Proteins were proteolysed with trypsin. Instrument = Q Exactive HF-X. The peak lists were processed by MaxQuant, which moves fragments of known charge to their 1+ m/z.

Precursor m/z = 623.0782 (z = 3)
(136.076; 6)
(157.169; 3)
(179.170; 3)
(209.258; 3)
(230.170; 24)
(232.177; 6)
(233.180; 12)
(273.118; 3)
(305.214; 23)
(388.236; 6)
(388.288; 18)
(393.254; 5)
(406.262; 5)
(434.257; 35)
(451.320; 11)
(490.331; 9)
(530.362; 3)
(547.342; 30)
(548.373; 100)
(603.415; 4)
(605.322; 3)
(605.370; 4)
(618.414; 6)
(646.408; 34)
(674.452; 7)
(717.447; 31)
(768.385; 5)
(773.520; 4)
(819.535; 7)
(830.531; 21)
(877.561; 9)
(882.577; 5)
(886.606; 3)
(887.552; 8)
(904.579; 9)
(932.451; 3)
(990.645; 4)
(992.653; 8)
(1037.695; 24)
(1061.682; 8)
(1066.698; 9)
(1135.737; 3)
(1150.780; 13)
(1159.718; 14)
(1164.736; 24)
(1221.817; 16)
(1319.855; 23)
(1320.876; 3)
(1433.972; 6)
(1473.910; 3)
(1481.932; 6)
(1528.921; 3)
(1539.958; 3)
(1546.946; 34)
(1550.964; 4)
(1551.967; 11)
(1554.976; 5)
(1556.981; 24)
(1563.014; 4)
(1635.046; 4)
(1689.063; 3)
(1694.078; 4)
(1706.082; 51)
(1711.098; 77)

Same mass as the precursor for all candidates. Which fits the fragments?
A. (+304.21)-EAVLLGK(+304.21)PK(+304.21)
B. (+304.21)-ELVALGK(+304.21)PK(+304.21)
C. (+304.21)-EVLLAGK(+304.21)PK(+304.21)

B, (+304.21)-ELVALGK(+304.21)PK(+304.21).

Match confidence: almost certain, 99%
Fragment ions:
305.214	cleaved tag
406.262	a1
434.257	b1
451.320	y1
490.331	int. GK(+304.21)
530.362	y2-H2O
547.342	b2
548.373	y2
603.415	int. LGK(+304.21)
618.414	a3
646.408	b3
674.452	int. ALGK(+304.21)
717.447	b4
830.531	b5
887.552	b6
1037.695	y4
1150.780	y5
1221.817	y6
1319.855	b7
1320.876	y7
1433.972	y8